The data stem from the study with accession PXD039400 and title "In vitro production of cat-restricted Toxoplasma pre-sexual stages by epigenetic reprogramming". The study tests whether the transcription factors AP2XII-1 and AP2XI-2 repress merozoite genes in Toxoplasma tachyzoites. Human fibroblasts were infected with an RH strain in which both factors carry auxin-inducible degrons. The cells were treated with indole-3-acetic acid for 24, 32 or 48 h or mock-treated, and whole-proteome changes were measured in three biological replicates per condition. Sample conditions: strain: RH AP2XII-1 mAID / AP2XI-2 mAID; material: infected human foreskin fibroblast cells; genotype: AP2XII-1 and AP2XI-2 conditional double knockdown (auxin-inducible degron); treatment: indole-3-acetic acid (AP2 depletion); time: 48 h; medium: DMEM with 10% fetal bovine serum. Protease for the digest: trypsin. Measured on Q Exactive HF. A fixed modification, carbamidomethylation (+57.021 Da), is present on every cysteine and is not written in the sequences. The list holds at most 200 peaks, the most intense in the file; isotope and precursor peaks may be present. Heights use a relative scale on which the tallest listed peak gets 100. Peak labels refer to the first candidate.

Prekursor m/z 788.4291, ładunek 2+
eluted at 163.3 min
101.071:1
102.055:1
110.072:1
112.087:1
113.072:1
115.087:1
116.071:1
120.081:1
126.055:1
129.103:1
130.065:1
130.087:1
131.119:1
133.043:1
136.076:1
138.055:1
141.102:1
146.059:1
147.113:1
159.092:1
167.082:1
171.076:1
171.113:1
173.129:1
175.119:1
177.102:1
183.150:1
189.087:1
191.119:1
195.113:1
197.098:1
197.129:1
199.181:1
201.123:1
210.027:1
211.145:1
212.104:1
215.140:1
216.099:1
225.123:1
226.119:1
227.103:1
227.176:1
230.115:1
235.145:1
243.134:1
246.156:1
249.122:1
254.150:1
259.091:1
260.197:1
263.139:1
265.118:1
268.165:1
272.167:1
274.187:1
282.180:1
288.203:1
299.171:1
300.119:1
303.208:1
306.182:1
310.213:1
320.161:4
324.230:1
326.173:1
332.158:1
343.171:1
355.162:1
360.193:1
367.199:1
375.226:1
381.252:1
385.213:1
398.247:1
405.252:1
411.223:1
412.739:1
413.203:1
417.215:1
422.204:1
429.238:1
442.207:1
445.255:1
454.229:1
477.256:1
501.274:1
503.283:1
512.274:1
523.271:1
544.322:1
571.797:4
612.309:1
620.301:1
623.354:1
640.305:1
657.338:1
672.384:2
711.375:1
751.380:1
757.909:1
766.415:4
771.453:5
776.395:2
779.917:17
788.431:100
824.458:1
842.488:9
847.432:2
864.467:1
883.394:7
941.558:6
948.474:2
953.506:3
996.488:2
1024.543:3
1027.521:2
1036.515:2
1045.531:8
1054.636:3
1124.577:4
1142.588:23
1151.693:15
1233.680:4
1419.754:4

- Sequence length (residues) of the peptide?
  It has 14 residues.

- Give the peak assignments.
  788.431 precursor++, 779.917 precursor-NH3++, 1419.754 y13, 1233.680 y11, 953.506 b9, 1024.543 b10, 623.354 y5, 824.458 b8, 711.375 b7, 175.119 y1, 136.076 imm. Y, 343.171 b3, 477.256 b9++, 422.204 y3-NH3, 412.739 b8++, 102.055 imm. E, 112.087 imm. R-NH3

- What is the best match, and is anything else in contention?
  RGEGPTLIEALTYR
Est. probability: 0.99
Apparently also in the isolation window: VYGLPPTASWQDLK [z=2] - 147.113 y1, 260.197 y2, 263.139 b2, 320.161 b3, 375.226 y3, 503.283 y4, 776.395 y6, 847.432 y7, 948.474 y8, 1045.531 y9, 1142.588 y10